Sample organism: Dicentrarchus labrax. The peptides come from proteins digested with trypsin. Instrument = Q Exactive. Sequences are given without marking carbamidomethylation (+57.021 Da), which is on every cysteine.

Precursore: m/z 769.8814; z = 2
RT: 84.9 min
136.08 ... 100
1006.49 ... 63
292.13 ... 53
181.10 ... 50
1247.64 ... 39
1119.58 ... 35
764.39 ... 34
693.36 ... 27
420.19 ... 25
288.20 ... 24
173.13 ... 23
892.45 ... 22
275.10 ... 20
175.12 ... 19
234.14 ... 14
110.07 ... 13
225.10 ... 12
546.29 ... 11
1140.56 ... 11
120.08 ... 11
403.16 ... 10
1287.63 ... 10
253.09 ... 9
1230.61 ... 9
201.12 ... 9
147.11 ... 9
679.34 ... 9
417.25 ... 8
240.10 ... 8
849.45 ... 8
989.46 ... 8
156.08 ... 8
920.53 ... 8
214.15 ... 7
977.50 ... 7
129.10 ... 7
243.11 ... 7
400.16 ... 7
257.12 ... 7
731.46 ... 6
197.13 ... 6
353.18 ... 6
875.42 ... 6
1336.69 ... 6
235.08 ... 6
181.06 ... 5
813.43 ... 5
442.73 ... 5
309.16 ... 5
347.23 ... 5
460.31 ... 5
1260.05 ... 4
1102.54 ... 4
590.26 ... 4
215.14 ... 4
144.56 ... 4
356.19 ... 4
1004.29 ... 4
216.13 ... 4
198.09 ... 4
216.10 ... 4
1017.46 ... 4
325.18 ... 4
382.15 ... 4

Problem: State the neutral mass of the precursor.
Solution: 1537.748 Da, the result of (m/z minus 1.00728) times 2.

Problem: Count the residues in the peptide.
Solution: 12 residues in total.

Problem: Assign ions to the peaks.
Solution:
m/z 175.12: y1+
m/z 288.20: y2+
m/z 417.25: y3+
m/z 546.29: y4+
m/z 693.36: y5+
m/z 764.39: y6+
m/z 892.45: y7+
m/z 1006.49: y8+
m/z 1119.58: y9+
m/z 1247.64: y10+
m/z 292.13: b2+
m/z 420.19: b3+
m/z 875.42: y7-NH3+
m/z 989.46: y8-NH3+
m/z 1102.54: y9-NH3+
m/z 1230.61: y10-NH3+
m/z 679.34: y11-H2O++
m/z 275.10: b2-NH3+
m/z 403.16: b3-NH3+
m/z 243.11: internal NQ
m/z 257.12: internal QQ
m/z 356.19: internal QIN
m/z 120.08: imm F
m/z 136.08: imm Y

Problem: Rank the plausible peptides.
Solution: YQQINQAFEELR
Estimated confidence: 0.99

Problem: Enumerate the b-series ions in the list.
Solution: b2 and b3.